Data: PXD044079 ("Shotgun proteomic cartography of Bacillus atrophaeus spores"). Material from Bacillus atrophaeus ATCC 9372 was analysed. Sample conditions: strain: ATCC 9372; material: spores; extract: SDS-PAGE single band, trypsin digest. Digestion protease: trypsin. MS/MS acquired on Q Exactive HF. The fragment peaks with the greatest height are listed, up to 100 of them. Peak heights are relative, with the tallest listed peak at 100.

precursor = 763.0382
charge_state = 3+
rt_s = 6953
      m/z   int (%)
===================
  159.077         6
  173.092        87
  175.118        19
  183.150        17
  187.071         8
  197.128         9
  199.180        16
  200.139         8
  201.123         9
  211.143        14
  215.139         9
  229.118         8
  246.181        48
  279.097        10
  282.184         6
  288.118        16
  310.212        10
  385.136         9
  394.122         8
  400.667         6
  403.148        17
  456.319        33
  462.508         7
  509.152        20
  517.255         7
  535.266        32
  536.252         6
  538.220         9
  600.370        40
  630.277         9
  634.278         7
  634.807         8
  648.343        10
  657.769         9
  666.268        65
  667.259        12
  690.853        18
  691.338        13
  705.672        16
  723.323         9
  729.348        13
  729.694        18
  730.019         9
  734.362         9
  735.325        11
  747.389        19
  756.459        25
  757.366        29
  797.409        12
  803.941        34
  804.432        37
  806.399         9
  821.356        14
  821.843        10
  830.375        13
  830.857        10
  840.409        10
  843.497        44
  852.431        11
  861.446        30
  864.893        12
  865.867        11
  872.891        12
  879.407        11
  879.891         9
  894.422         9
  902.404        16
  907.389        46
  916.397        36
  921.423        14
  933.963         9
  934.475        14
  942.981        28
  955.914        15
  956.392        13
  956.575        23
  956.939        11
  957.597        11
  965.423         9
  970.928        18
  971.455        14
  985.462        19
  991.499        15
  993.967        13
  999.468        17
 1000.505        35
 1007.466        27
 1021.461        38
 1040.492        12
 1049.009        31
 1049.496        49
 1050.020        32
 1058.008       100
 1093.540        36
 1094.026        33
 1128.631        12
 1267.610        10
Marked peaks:
mz,ion
246.18,y(2) +VK
456.32,y(4) +PI
600.37,y(6) +GS
756.46,y(8) +GV
843.50,y(9) +S
956.58,y(10) +L
1267.61,y(13) +TGD[Cation:Ca]
690.85,y(14)^2 +L
747.39,y(15)^2 +I
803.94,y(16)^2 +L
861.45,y(17)^2 +D
942.98,y(18)^2 +Y
1000.51,y(19)^2 +D
1058.01,y(20)^2 +D
705.67,y(20)^3
1093.54,y(21)^2 +A
173.09,b(2) +TA
288.12,b(3) +D
403.15,b(4) +D
907.39,b(8)
852.43,y(17)-H2O^2
933.96,y(18)-H2O^2
934.48,y(18)-NH3^2
991.50,y(19)-H2O^2
1049.01,y(20)-H2O^2
1049.50,y(20)-NH3^2
385.14,b(4)-H2O
879.41,a(8)
757.37,prec-NH3^3
159.08,int. TG
183.15,int. PI-CO
187.07,int. AD
197.13,int. LT-H2O
201.12,int. LS
211.14,int. PI
215.14,int. LT
229.12,int. DL
279.10,int. DY
310.21,int. PIV
394.12,int. DDY
509.15,int. DDYD
Proposed peptides: {"TADDYDLILTGDLSGVGSPIVK plus a calcium ion in place of two protons (+37.947 Da), site not determined": 0.90}
Organism: Bacillus atrophaeus